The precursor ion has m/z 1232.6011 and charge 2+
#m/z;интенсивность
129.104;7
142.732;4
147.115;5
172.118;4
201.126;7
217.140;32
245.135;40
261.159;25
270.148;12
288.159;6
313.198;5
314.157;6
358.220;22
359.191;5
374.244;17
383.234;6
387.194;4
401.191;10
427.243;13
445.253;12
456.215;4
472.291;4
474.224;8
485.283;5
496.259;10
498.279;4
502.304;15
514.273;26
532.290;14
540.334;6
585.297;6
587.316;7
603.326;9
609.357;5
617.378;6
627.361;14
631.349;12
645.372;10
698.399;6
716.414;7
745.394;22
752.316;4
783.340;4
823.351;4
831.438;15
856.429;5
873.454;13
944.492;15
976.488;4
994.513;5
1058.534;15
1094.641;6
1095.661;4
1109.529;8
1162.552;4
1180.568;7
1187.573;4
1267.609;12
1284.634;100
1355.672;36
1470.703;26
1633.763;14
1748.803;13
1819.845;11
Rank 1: MILSSLADYDAPENAQNEQLNK (almost certain, 99%)
Elemental formula: C104H166N28O39S
Calculated mass: 2463.1588 Da
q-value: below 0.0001
Order not fixed by the main ion series: M1-I2
Fragment ions: 129.10 = y1-H2O; 147.12 = y1; 201.13 = LS internal; 217.14 = a2; 245.14 = b2; 261.16 = y2; 270.15 = LSS-H2O internal; 288.16 = LSS internal; 358.22 = b3; 374.24 = y3; 387.19 = SLAD internal; 427.24 = b4-H2O; 445.25 = b4; 485.28 = y4-NH3; 502.30 = y4; 514.27 = b5-H2O; 532.29 = b5; 617.38 = a6; 627.36 = b6-H2O; 631.35 = y5; 645.37 = b6; 698.40 = b7-H2O; 716.41 = b7; 745.39 = y6; 831.44 = b8; 856.43 = y7-NH3; 873.45 = y7; 944.49 = y8; 976.49 = b9-H2O; 994.51 = b9; 1058.53 = y9; 1109.53 = b10; 1162.55 = b11-H2O; 1180.57 = b11; 1187.57 = y10; 1267.61 = y11-NH3; 1284.63 = y11; 1355.67 = y12; 1470.70 = y13; 1633.76 = y14; 1748.80 = y15; 1819.85 = y16

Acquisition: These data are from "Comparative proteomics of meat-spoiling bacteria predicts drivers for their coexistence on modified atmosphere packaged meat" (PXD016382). Recorded for this sample: material: bacterial cells; medium: meat simulation medium; time: exponential growth phase. Digestion was done with trypsin. The measurements used Q Exactive HF-X as the mass spectrometer and HCD for fragmentation.